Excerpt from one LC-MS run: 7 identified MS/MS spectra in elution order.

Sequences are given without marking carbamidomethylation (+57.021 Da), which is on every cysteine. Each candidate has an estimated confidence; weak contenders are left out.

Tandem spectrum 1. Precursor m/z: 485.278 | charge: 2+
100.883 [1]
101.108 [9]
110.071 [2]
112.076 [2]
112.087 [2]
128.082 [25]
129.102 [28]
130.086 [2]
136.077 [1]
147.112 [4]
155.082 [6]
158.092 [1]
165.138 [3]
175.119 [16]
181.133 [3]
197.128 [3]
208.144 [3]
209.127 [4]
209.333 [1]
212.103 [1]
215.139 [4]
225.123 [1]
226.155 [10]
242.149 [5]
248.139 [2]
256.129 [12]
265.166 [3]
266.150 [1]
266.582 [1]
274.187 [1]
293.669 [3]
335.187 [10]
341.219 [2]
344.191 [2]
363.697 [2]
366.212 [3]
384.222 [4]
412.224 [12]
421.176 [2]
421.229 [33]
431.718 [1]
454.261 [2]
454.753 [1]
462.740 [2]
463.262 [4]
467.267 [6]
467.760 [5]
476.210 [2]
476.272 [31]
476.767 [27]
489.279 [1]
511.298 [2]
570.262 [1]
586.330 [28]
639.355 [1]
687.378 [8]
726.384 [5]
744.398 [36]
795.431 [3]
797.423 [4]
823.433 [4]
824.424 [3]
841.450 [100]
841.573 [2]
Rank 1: KPGTPNTVR
Estimated probability: 99%
Chemical formula: C41H72N14O13
Share of listed intensity explained: 76%
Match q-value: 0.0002
Labelled peaks:
m/z 175.119: y1 +R
m/z 274.187: y2 +V
m/z 489.279: y4 +NT
m/z 586.330: y5 +P
m/z 293.669: y5²⁺
m/z 687.378: y6 +T
m/z 344.191: y6²⁺
m/z 744.398: y7 +G
m/z 841.450: y8 +P
m/z 421.229: y8²⁺
m/z 226.155: b2 +KP
m/z 384.222: b4 +GT
m/z 795.431: b8
m/z 158.092: y1-NH3
m/z 335.187: y6-H2O²⁺
m/z 726.384: y7-H2O
m/z 363.697: y7-H2O²⁺
m/z 823.433: y8-H2O
m/z 824.424: y8-NH3
m/z 412.224: y8-H2O²⁺
m/z 208.144: b2-H2O
m/z 209.127: b2-NH3
m/z 265.166: b3-H2O
m/z 266.150: b3-NH3
m/z 366.212: b4-H2O
m/z 463.262: b5-H2O
m/z 101.108: a1
m/z 476.272: p-H2O²⁺
m/z 476.767: p-NH3²⁺
m/z 155.082: internal PG
m/z 212.103: internal PN
m/z 256.129: internal PGT
m/z 112.087: R-NH3 immonium

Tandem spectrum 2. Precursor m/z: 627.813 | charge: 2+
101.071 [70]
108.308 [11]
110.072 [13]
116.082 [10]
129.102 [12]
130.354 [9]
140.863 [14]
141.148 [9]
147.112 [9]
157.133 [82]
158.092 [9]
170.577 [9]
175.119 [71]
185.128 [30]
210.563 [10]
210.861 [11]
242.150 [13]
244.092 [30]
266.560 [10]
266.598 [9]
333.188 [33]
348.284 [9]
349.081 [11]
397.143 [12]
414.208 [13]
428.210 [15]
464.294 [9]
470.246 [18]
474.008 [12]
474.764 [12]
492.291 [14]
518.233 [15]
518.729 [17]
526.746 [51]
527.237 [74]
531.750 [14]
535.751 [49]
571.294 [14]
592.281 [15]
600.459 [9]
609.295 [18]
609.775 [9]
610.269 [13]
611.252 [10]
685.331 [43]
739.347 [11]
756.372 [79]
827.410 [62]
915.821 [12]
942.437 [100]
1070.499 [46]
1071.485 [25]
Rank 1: ALQDAANTHSAR
Estimated probability: 99%
Chemical formula: C50H83N19O19
Share of listed intensity explained: 73%
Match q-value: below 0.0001
Labelled peaks:
m/z 175.119: y1 +R
m/z 333.188: y3 +SA
m/z 470.246: y4 +H
m/z 571.294: y5 +T
m/z 685.331: y6 +N
m/z 756.372: y7 +A
m/z 827.410: y8 +A
m/z 414.208: y8²⁺
m/z 942.437: y9 +D
m/z 1070.499: y10 +Q
m/z 535.751: y10²⁺
m/z 185.128: b2 +AL
m/z 428.210: b4 +QD
m/z 158.092: y1-NH3
m/z 739.347: y7-NH3
m/z 526.746: y10-H2O²⁺
m/z 527.237: y10-NH3²⁺
m/z 531.750: b11-H2O²⁺
m/z 157.133: a2
m/z 242.150: internal LQ
m/z 244.092: internal QD
m/z 101.071: Q immonium
m/z 110.072: H immonium

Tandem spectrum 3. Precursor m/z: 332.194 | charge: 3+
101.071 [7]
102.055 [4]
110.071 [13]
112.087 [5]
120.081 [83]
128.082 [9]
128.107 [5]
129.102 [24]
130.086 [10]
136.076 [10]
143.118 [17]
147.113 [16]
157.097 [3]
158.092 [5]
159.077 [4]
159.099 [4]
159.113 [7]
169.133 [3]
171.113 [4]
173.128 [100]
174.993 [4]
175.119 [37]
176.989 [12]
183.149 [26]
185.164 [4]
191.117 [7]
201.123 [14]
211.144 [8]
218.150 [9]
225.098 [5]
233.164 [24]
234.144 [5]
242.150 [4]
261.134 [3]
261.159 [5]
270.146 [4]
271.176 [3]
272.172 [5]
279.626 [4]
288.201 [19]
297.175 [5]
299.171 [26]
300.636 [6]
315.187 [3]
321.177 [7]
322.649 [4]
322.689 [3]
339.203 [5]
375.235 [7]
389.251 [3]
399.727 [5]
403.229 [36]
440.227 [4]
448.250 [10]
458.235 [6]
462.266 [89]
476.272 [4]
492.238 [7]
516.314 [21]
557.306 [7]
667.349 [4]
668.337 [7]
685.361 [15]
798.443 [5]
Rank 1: VPIQVHSSK
Estimated probability: 90%
Chemical formula: C44H75N13O13
Share of listed intensity explained: 21%
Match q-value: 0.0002
Labelled peaks:
m/z 147.113: y1 +K
m/z 234.144: y2 +S
m/z 321.177: y3 +S
m/z 458.235: y4 +H
m/z 557.306: y5 +V
m/z 685.361: y6 +Q
m/z 798.443: y7 +I
m/z 399.727: y7²⁺
m/z 448.250: y8²⁺ +P
m/z 299.171: y8³⁺
m/z 129.102: y1-H2O
m/z 130.086: y1-NH3
m/z 440.227: y4-H2O
m/z 667.349: y6-H2O
m/z 668.337: y6-NH3
m/z 169.133: a2
m/z 101.071: Q immonium
m/z 110.071: H immonium

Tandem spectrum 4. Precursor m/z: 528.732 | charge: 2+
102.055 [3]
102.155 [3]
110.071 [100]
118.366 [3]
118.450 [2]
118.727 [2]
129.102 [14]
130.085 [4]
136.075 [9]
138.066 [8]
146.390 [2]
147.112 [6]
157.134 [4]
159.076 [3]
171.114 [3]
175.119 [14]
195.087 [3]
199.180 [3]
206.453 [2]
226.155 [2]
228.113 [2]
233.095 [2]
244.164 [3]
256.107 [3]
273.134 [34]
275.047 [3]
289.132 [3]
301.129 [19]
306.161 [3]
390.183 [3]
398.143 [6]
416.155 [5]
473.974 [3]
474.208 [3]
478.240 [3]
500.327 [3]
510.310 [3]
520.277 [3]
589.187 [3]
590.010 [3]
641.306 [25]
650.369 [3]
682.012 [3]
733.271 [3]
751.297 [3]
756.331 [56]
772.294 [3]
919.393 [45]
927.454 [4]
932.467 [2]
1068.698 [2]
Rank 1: HYDYATMR
Estimated probability: 99%
Chemical formula: C46H65N13O14S
Share of listed intensity explained: 74%
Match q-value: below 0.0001
Source protein: Serine hydroxymethyltransferase (AXG93_3384s1220, A0A176WEH5)
Labelled peaks:
m/z 175.119: y1 +R
m/z 306.161: y2 +M
m/z 478.240: y4 +AT
m/z 641.306: y5 +Y
m/z 756.331: y6 +D
m/z 919.393: y7 +Y
m/z 301.129: b2 +HY
m/z 416.155: b3 +D
m/z 751.297: b6 +YAT
m/z 289.132: y2-NH3
m/z 390.183: y3-NH3
m/z 398.143: b3-H2O
m/z 273.134: a2
m/z 233.095: internal TM
m/z 110.071: H immonium
m/z 136.075: Y immonium

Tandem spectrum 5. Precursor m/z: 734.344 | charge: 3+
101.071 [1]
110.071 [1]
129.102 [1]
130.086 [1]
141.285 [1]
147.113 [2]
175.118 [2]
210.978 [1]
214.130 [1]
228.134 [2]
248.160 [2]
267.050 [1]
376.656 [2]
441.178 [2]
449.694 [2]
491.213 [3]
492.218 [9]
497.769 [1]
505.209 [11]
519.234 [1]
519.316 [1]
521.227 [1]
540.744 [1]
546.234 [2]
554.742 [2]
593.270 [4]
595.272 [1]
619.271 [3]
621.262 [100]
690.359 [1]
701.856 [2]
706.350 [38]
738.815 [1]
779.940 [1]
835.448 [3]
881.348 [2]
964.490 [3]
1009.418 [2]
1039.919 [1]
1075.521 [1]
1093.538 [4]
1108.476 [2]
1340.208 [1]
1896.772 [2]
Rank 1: ANHYHEEQVEETNTSALTK
Estimated probability: 99%
Chemical formula: C92H141N27O36
Share of listed intensity explained: 21%
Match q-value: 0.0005
Source protein: HTH OST-type domain-containing protein (AXG93_3802s1050, A0A176VIK3)
Labelled peaks:
m/z 147.113: y1 +K
m/z 248.160: y2 +T
m/z 519.316: y5 +SAL
m/z 835.448: y8 +TNT
m/z 964.490: y9 +E
m/z 1093.538: y10 +E
m/z 376.656: b6²⁺
m/z 881.348: b7 +E
m/z 441.178: b7²⁺
m/z 1009.418: b8 +Q
m/z 505.209: b8²⁺
m/z 1108.476: b9 +V
m/z 554.742: b9²⁺
m/z 619.271: b10²⁺ +E
m/z 129.102: y1-H2O
m/z 130.086: y1-NH3
m/z 1075.521: y10-H2O
m/z 546.234: b9-NH3²⁺
m/z 101.071: Q immonium
m/z 110.071: H immonium

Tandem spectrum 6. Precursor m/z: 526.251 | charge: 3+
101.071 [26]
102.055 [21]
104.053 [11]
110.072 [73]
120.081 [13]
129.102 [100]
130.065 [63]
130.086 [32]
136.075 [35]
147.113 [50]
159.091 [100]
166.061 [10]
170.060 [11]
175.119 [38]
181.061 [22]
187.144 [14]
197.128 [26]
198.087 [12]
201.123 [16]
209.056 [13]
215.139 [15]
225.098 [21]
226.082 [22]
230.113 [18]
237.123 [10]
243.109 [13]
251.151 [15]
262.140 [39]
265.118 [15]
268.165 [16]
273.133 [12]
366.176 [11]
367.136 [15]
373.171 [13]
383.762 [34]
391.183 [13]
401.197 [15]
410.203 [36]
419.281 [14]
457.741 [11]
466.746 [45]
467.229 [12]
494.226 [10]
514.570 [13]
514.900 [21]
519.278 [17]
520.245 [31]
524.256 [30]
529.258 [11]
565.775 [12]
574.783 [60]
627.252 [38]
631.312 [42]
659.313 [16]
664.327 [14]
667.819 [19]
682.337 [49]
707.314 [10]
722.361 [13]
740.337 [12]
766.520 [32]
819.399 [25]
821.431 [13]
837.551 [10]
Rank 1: QNWTDIHYKEDK
Estimated probability: 99%
Chemical formula: C70H101N19O23
Share of listed intensity explained: 64%
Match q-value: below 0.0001
Labelled peaks:
m/z 147.113: y1 +K
m/z 262.140: y2 +D
m/z 391.183: y3 +E
m/z 519.278: y4 +K
m/z 682.337: y5 +Y
m/z 819.399: y6 +H
m/z 410.203: y6²⁺
m/z 466.746: y7²⁺ +I
m/z 524.256: y8²⁺ +D
m/z 574.783: y9²⁺ +T
m/z 667.819: y10²⁺ +W
m/z 243.109: b2 +QN
m/z 129.102: y1-H2O
m/z 130.086: y1-NH3
m/z 373.171: y3-H2O
m/z 664.327: y5-H2O
m/z 457.741: y7-H2O²⁺
m/z 565.775: y9-H2O²⁺
m/z 659.313: y10-NH3²⁺
m/z 225.098: b2-H2O
m/z 226.082: b2-NH3
m/z 627.252: b5-H2O
m/z 740.337: b6-H2O
m/z 707.314: b11-NH3²⁺
m/z 101.071: a1
m/z 401.197: a3
m/z 520.245: p-H2O³⁺
m/z 251.151: internal IH
m/z 366.176: internal DIH
m/z 102.055: E immonium
m/z 110.072: H immonium
m/z 136.075: Y immonium
m/z 159.091: W immonium

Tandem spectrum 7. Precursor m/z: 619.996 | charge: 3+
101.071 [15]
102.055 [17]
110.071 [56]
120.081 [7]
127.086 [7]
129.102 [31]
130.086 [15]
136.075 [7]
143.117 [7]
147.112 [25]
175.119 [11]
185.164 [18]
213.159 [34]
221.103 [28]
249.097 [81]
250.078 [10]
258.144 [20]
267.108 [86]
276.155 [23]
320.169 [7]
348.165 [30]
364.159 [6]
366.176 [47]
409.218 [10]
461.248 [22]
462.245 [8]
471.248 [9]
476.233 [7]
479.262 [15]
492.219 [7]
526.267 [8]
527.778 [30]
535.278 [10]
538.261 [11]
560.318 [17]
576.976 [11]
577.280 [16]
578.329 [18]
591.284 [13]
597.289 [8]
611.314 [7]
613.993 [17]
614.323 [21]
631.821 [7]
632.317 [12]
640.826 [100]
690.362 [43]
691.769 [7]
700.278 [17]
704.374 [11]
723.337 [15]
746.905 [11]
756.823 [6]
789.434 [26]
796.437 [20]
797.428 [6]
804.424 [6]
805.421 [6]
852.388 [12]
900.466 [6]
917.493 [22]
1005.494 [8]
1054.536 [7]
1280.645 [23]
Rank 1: EHVLVPEHQVLTAEEK
Estimated probability: 99%
Chemical formula: C82H132N22O27
Share of listed intensity explained: 83%
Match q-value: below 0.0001
Source protein: RNA polymerase subunit H/Rpb5 C-terminal domain-containing protein (AXG93_392s1230, A0A176WRX7)
Labelled peaks:
m/z 147.112: y1 +K
m/z 276.155: y2 +E
m/z 476.233: y4 +AE
m/z 577.280: y5 +T
m/z 690.362: y6 +L
m/z 789.434: y7 +V
m/z 917.493: y8 +Q
m/z 527.778: y9²⁺ +H
m/z 1280.645: y11 +PE
m/z 640.826: y11²⁺
m/z 746.905: y13²⁺ +LV
m/z 796.437: y14²⁺ +V
m/z 576.976: y15³⁺ +H
m/z 267.108: b2 +EH
m/z 366.176: b3 +V
m/z 479.262: b4 +L
m/z 578.329: b5 +V
m/z 804.424: b7 +PE
m/z 471.248: b8²⁺ +H
m/z 535.278: b9²⁺ +Q
m/z 129.102: y1-H2O
m/z 130.086: y1-NH3
m/z 258.144: y2-H2O
m/z 900.466: y8-NH3
m/z 631.821: y11-H2O²⁺
m/z 632.317: y11-NH3²⁺
m/z 249.097: b2-H2O
m/z 348.165: b3-H2O
m/z 461.248: b4-H2O
m/z 560.318: b5-H2O
m/z 526.267: b9-H2O²⁺
m/z 102.055: a1
m/z 613.993: p-H2O³⁺
m/z 614.323: p-NH3³⁺
m/z 185.164: internal VL-CO
m/z 213.159: internal VL
m/z 364.159: internal PEH
m/z 492.219: internal PEHQ
m/z 591.284: internal PEHQV
m/z 704.374: internal PEHQVL
m/z 101.071: Q immonium
m/z 110.071: H immonium
m/z 805.421: b7 iso1

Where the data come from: The sample was obtained from Marchantia polymorpha. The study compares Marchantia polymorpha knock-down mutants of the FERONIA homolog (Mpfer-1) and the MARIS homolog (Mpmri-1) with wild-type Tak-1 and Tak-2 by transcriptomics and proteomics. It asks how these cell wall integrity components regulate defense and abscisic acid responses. The proteins were cleaved with trypsin. The fragmentation method was HCD, and the measurements were made on Q Exactive Plus.